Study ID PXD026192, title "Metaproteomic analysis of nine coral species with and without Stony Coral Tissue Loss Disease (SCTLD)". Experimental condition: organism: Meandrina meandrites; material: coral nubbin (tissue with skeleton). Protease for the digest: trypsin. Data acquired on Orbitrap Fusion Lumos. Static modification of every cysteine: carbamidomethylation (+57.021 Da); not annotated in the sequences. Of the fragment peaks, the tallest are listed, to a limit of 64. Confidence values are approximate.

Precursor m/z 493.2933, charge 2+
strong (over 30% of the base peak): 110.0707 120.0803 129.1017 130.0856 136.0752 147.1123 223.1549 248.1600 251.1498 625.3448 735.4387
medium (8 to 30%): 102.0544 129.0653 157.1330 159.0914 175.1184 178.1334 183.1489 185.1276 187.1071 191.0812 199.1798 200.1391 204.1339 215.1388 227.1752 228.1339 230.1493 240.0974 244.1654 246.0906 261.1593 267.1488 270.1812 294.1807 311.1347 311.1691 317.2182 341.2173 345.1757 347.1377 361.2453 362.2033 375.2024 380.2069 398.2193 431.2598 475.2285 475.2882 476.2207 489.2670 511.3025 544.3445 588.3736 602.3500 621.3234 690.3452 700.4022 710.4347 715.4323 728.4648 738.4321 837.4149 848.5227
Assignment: HLFLNLTK
Est. probability: 90%
Modifications: none | Calculated mass: 984.5757 Da | Mass error: -3.7 ppm | Bond coverage: 7 of 7 | Neutral mass: 984.572 Da
Interpreted peaks:
110.0707,imm. H
120.0803,imm. F
129.1017,y1-H2O
130.0856,y1-NH3
147.1123,y1
200.1391,internal-LN-CO
215.1388,internal-LT
223.1549,a2
228.1339,internal-LN
230.1493,y2-H2O
248.1600,y2
251.1498,b2
261.1593,internal-LF
341.2173,internal-LNL
361.2453,y3
375.2024,internal-FLN
380.2069,b3-H2O
398.2193,b3
475.2882,y4
511.3025,b4
588.3736,y5
625.3448,b5
710.4347,a6
735.4387,y6
738.4321,b6
848.5227,y7